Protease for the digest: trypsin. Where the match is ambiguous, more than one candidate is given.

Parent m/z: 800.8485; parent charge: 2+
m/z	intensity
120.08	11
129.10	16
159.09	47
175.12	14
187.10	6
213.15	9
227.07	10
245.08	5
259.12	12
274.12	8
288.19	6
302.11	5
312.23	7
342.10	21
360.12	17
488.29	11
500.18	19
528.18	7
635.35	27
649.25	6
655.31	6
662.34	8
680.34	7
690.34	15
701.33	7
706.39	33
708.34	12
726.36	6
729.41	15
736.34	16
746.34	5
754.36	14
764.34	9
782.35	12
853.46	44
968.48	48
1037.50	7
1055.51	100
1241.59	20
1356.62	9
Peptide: EDDWSDFAFEAIR, 0.99
Molecular formula: C72H97N17O25
Matched intensity: 60%
Bond coverage: 9 of 12
Neutral mass: 1599.682 Da
Order taken from the database: E1-D2, E10-I12
Ion assignments: 1055.51 y9 | 968.48 y8 | 159.09 immonium W | 853.46 y7 | 706.39 y6 | 635.35 y5 | 1241.59 y10 | 175.12 y1 | 488.29 y4 | 120.08 immonium F | 227.07 b2-H2O | 1356.62 y11 | 274.12 internal WS | 1037.50 y9-H2O | 302.11 internal DW